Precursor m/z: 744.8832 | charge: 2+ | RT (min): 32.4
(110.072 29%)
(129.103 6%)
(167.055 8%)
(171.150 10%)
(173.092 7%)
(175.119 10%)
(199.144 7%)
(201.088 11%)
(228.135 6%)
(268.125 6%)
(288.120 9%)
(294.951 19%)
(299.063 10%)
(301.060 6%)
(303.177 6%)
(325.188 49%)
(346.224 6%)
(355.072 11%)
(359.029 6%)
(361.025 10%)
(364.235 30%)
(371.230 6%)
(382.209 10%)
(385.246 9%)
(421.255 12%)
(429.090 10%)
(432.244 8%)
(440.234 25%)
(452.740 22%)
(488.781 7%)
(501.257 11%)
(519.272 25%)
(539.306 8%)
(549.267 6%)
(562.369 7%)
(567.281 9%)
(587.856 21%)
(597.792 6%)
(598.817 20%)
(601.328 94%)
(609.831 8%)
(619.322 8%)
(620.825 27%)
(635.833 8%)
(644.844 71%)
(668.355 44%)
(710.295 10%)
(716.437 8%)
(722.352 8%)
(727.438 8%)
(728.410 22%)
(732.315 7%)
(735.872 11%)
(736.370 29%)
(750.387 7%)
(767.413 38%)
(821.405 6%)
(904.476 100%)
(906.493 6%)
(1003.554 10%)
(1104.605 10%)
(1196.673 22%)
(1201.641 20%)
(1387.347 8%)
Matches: {"AESPTVHVEVHQR": "99%"}
PTMs: none | Formula: C63H101N21O21 | Bond coverage: 11 of 12 | Protein: Pachytene checkpoint protein 2 homolog (TRIP13, Q15645) | Organism: Homo sapiens | Order not fixed by the main ion series: A1-E2
Explained peaks:
(110.072 29%) immonium H
(129.103 6%) unassigned
(167.055 8%) unassigned
(171.150 10%) unassigned
(173.092 7%) a2
(175.119 10%) y1
(199.144 7%) unassigned
(201.088 11%) b2
(228.135 6%) unassigned
(268.125 6%) unassigned
(288.120 9%) b3
(294.951 19%) unassigned
(299.063 10%) unassigned
(301.060 6%) unassigned
(303.177 6%) y2
(325.188 49%) unassigned
(346.224 6%) unassigned
(355.072 11%) unassigned
(359.029 6%) unassigned
(361.025 10%) unassigned
(364.235 30%) unassigned
(371.230 6%) unassigned
(382.209 10%) unassigned
(385.246 9%) unassigned
(421.255 12%) unassigned
(429.090 10%) unassigned
(432.244 8%) unassigned
(440.234 25%) y3
(452.740 22%) y7(2+)
(488.781 7%) unassigned
(501.257 11%) unassigned
(519.272 25%) unassigned
(539.306 8%) y4
(549.267 6%) unassigned
(562.369 7%) unassigned
(567.281 9%) b6-18
(587.856 21%) unassigned
(597.792 6%) unassigned
(598.817 20%) unassigned
(601.328 94%) y10(2+)
(609.831 8%) unassigned
(619.322 8%) unassigned
(620.825 27%) unassigned
(635.833 8%) y11-18(2+)
(644.844 71%) y11(2+)
(668.355 44%) y5
(710.295 10%) unassigned
(716.437 8%) unassigned
(722.352 8%) b7
(727.438 8%) unassigned
(728.410 22%) unassigned
(732.315 7%) unassigned
(735.872 11%) prec-18(2+)
(736.370 29%) prec-17(2+)
(750.387 7%) y6-17
(767.413 38%) y6
(821.405 6%) b8
(904.476 100%) y7
(906.493 6%) unassigned
(1003.554 10%) y8
(1104.605 10%) y9
(1196.673 22%) unassigned
(1201.641 20%) y10
(1387.347 8%) unassigned

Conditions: The analysed material came from Homo sapiens. Fragmentation | HCD.